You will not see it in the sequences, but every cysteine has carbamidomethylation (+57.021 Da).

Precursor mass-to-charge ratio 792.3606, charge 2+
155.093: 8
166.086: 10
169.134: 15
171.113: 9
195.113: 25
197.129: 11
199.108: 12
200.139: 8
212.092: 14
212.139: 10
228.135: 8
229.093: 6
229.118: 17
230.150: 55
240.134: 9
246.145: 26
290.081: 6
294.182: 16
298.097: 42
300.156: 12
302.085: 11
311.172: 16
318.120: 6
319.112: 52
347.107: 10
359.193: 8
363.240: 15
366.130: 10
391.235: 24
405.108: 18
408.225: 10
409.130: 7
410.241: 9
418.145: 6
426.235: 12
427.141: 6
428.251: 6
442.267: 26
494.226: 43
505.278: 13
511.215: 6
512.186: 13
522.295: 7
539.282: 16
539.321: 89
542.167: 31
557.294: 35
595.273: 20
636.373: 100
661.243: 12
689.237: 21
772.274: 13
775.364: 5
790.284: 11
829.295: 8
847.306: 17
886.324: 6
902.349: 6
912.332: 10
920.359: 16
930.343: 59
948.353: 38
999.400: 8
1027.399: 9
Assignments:
246.145,y2
442.267,y4
539.321,y5
636.373,y6
298.097,b2
427.141,b3
542.167,b4
689.237,b5
790.284,b6
847.306,b7
948.353,b8
228.135,y2-H2O
229.118,y2-NH3
522.295,y5-NH3
409.130,b3-H2O
772.274,b6-H2O
829.295,b7-H2O
930.343,b8-H2O
1027.399,b9-H2O
661.243,a5
920.359,a8
169.134,internal-PV-CO
171.113,internal-TP-CO
195.113,internal-PP
197.129,internal-PV
199.108,internal-TP
290.081,internal-CE
294.182,internal-PPV
311.172,internal-PVN
391.235,internal-PPPV
405.108,internal-CED
408.225,internal-PPVN
505.278,internal-PPPVN
Candidate: HCEDFTGTPPPVNL - 99%
Modified residues: only the fixed ones; Theoretical neutral mass: 1582.7086 Da; Cleavages seen: 10 of 13; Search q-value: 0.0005; Neutral mass: 1582.707 Da; Order not shown by the fragments: H1-C2, P11-V12, N13-L14

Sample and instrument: Sample organism: Caenorhabditis elegans. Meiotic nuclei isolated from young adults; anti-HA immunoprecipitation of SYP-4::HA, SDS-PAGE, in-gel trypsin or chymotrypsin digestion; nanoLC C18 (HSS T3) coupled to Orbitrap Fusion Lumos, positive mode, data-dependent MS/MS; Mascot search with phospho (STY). Conditions of this sample: strain: syp-4::ha(ie29); gfp::cosa-1(meIs8); genotype: HA-tagged SYP-4, GFP-tagged COSA-1; material: meiotic nuclei from germline; time: young adult (48 hours after L1); medium: peptone-enriched nematode growth medium with E. coli OP50; treatment: bait: anti-HA antibody (SYP-4::HA); extract: anti-HA immunoprecipitation, in-gel digestion. The enzyme used for digestion was chymotrypsin.